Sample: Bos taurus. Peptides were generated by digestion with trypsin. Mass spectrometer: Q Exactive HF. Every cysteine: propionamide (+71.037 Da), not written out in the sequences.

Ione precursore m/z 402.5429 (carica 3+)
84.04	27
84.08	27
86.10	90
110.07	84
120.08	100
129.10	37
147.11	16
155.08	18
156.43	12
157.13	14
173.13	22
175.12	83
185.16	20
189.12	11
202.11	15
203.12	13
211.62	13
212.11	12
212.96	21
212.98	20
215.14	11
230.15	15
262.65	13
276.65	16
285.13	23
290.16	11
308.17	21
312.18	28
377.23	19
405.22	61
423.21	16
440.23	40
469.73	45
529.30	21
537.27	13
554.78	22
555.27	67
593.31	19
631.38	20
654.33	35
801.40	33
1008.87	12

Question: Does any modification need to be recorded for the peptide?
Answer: No reportable modification.

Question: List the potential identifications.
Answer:
1) PGLHFVDQHR, 99%

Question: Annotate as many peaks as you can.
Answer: 84.04: imm(Q-NH3); 86.10: imm(L/I); 110.07: imm(H); 120.08: imm(F); 155.08: b(2); 175.12: y(1); 203.12: b(4)²⁺; 212.11: y(3)-NH3²⁺; 276.65: b(5)²⁺; 285.13: internal-HF; 308.17: internal-GLH; 312.18: y(2); 377.23: a(4); 405.22: b(4); 423.21: y(3)-NH3; 440.23: y(3); 469.73: y(7)²⁺; 554.78: y(9)²⁺; 555.27: y(4); 654.33: y(5); 801.40: y(6)